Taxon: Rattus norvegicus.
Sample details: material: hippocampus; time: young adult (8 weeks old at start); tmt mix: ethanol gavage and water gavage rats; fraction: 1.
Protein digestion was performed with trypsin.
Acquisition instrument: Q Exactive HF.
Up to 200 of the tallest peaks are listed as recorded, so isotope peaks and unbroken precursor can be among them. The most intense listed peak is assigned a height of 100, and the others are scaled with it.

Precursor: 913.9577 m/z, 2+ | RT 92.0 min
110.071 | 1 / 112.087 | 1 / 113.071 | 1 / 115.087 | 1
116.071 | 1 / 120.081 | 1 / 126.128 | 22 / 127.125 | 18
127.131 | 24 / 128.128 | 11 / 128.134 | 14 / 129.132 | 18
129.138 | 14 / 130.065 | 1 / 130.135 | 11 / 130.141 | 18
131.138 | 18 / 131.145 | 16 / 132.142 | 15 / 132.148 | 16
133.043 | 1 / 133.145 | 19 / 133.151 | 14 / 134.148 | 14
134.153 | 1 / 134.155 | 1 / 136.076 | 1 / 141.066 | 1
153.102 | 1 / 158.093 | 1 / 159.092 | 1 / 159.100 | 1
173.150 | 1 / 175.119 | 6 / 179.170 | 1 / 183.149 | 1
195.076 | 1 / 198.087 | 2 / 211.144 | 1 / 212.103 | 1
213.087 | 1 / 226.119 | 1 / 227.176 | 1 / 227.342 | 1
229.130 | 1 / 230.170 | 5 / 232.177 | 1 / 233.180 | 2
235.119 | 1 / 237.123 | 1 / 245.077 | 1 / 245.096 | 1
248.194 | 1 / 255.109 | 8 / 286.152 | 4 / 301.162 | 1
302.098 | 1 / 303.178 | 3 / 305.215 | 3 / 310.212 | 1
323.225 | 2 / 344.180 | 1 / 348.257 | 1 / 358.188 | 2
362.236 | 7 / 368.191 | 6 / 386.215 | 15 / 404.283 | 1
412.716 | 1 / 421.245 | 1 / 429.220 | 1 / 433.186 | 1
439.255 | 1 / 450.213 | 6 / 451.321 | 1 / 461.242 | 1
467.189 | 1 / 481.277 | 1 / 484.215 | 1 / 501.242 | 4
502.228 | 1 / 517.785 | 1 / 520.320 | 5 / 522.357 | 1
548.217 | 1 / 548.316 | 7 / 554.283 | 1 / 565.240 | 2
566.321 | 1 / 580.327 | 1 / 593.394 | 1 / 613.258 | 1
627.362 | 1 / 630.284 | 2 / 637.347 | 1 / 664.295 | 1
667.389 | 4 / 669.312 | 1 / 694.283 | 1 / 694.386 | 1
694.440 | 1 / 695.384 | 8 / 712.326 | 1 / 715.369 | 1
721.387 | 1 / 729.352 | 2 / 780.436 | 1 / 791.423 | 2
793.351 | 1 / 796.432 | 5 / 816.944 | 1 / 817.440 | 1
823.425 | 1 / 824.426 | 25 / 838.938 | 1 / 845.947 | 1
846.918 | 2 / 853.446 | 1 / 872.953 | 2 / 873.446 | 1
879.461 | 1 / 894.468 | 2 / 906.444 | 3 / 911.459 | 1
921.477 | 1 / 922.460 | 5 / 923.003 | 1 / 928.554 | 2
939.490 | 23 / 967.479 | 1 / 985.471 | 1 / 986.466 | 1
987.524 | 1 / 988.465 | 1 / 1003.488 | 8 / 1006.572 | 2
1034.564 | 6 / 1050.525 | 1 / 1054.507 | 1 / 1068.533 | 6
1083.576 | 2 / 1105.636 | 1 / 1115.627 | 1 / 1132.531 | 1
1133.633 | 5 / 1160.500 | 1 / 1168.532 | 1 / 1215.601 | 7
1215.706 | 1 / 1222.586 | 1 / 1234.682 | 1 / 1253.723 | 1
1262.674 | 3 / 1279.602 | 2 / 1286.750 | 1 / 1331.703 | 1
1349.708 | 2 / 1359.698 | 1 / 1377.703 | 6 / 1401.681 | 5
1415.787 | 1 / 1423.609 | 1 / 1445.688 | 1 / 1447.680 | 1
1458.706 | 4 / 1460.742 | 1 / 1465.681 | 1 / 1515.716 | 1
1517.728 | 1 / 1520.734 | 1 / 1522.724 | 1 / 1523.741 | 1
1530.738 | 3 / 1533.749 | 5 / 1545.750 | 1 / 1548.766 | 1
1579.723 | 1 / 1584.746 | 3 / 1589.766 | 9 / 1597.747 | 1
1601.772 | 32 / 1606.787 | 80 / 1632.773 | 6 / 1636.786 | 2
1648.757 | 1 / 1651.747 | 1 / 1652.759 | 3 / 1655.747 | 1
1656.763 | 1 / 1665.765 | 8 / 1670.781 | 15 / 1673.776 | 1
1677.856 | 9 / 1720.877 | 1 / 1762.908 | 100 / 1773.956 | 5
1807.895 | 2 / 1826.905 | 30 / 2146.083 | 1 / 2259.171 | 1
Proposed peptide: (+304.21)-GWFEPLVEDM(+15.99)QR (secure, 99%)
Chemical formula: C76[13C]7H124N18[15N]2O24S | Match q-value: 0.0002 | Observed mass: 1825.901 Da
Peak assignments:
* 112.087 = imm R-NH3
* 120.081 = imm F
* 126.128 = reporter ion
* 127.125 = reporter ion
* 127.131 = reporter ion
* 128.128 = reporter ion
* 128.134 = reporter ion
* 129.132 = reporter ion
* 129.138 = reporter ion
* 130.135 = reporter ion
* 130.141 = reporter ion
* 131.138 = reporter ion
* 131.145 = reporter ion
* 132.142 = reporter ion
* 132.148 = reporter ion
* 133.145 = reporter ion
* 133.151 = reporter ion
* 134.148 = reporter ion
* 134.153 = reporter ion
* 134.155 = reporter ion
* 158.093 = y1-NH3+
* 159.092 = imm W
* 175.119 = y1+
* 286.152 = y2-NH3+
* 303.178 = y2+
* 305.215 = tag ion
* 310.212 = PLV internal
* 362.236 = b1+
* 386.215 = y3-CH4SO+
* 433.186 = y3-NH3+
* 439.255 = EPLV internal
* 450.213 = y3+
* 501.242 = y4-CH4SO+
* 520.320 = a2+
* 548.217 = y4-NH3+
* 548.316 = b2+
* 554.283 = PLVED internal
* 565.240 = y4+
* 630.284 = y5-CH4SO+
* 667.389 = a3+
* 694.283 = y5+
* 695.384 = b3+
* 729.352 = y6-CH4SO+
* 793.351 = y6+
* 796.432 = a4+
* 824.426 = b4+
* 906.444 = y7+
* 921.477 = b5+
* 939.490 = y8-CH4SO+
* 985.471 = y8-H2O+
* 986.466 = y8-NH3+
* 1003.488 = y8+
* 1006.572 = a6+
* 1034.564 = b6+
* 1068.533 = y9-CH4SO+
* 1105.636 = a7+
* 1115.627 = b7-H2O+
* 1132.531 = y9+
* 1133.633 = b7+
* 1215.601 = y10-CH4SO+
* 1234.682 = a8+
* 1262.674 = b8+
* 1279.602 = y10+
* 1349.708 = a9+
* 1359.698 = b9-H2O+
* 1377.703 = b9+
* 1401.681 = y11-CH4SO+
* 1447.680 = y11-H2O+
* 1460.742 = b10-CH4SO+
* 1465.681 = y11+
* 1826.905 = precursor+
Another precursor seems to contribute: (+304.21)-STSGPGM(+15.99)PMNWPQFEEWNPDLPHTAAK(+304.21), 4+, precursor 913.20. Ions: y1+ 451.321, y2+ 522.357, b3+ 580.327, y3+ 593.394, b4+ 637.347, y4+ 694.440, b6+ 791.423, y6+ 928.554, y9+ 1253.723